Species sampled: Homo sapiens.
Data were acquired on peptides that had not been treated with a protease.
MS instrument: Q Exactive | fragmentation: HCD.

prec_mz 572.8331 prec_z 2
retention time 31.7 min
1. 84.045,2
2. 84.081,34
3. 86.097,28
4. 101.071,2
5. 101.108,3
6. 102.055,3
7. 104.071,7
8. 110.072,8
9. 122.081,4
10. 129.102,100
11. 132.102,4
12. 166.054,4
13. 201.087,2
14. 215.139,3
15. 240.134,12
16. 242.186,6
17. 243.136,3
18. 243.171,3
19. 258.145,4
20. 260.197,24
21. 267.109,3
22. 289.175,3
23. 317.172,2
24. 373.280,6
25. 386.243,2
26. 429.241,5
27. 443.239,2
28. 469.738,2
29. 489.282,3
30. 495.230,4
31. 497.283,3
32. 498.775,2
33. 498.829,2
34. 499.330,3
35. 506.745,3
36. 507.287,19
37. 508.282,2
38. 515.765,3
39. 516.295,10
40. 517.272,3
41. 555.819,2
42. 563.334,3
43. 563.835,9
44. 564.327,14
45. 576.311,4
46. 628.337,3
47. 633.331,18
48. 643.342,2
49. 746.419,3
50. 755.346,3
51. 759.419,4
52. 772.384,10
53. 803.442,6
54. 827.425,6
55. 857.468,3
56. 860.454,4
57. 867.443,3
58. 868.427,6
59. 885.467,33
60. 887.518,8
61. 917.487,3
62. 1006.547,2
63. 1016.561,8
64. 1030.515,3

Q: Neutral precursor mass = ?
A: Take the m/z, subtract 1.00728, multiply what remains by 2, and you get 1143.652 Da.

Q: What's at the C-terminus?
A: Leucine or isoleucine (L/I)

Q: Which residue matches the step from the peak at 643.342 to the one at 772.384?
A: That is a gap of 129.042, so it matches glutamate (E) (residue mass 129.043).

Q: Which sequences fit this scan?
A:
  KEKEQEIKL (prob. 0.99)

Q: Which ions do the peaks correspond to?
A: 84.045 [immonium E-H2O], 84.081 [immonium K-NH3], 86.097 [immonium L/I], 101.071 [immonium Q], 101.108 [a1], 102.055 [immonium E], 132.102 [y1], 215.139 [internal-EI-CO], 240.134 [b2-H2O], 242.186 [y2-H2O], 243.136 [internal-EI], 243.171 [y2-NH3], 258.145 [b2], 260.197 [y2], 373.280 [y3], 386.243 [b3], 443.239 [b7++], 498.775 [b8-NH3++], 507.287 [b8++], 643.342 [b5], 759.419 [y6], 772.384 [b6], 857.468 [a7], 885.467 [b7], 887.518 [y7], 1016.561 [y8]